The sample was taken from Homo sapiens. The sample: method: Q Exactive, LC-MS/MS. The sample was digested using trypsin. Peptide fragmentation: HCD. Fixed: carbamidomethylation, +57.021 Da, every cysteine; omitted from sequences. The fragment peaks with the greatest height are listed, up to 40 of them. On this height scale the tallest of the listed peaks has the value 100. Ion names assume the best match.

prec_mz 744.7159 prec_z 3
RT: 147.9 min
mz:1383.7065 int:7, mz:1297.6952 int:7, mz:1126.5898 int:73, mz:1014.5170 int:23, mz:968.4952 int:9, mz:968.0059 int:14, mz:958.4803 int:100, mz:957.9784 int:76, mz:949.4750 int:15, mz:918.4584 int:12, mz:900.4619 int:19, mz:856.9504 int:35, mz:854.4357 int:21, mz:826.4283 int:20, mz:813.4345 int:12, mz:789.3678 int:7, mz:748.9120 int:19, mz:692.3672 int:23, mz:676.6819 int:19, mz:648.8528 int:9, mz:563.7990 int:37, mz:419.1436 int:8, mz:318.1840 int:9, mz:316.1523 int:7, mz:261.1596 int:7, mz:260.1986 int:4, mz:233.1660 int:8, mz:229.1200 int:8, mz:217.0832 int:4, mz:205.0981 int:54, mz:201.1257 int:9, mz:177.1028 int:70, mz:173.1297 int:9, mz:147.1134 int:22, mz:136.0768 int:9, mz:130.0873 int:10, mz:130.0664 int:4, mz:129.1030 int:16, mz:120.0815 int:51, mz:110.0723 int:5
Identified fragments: 147.1134 is y1; 260.1986 is y2; 1126.5898 is y11; 563.7990 is y11^2+; 648.8528 is y13^2+; 692.3672 is y14^2+; 748.9120 is y15^2+; 813.4345 is y16^2+; 856.9504 is y17^2+; 900.4619 is y18^2+; 957.9784 is y19^2+; 1014.5170 is y20^2+; 676.6819 is y20^3+; 205.0981 is b2; 318.1840 is b3; 129.1030 is y1-H2O; 130.0873 is y1-NH3; 949.4750 is y19-NH3^2+; 177.1028 is a2; 173.1297 is int(LS-CO); 201.1257 is int(LS); 217.0832 is int(SE); 229.1200 is int(LN[+0.9840]); 233.1660 is int(FL-CO); 261.1596 is int(FL); 316.1523 is int(LN[+0.9840]S); 419.1436 is int(N[+0.9840]SSE); 120.0815 is imm F; 958.4803 is y19^2+ isotope
Top hit: GFLN[+0.9840]SSELSGLPAGPDREGSLK
ID confidence: high
Other contenders: none found
Mods: deamidation on N4
Formula: C96H154N26O35
Theoretical neutral mass: 2231.1070 Da
Precursor error: +8.5 ppm
Matched intensity: 87%
Organism: Homo sapiens
Order not fixed by the main ion series: G1-F2, G10-L11, P12-S20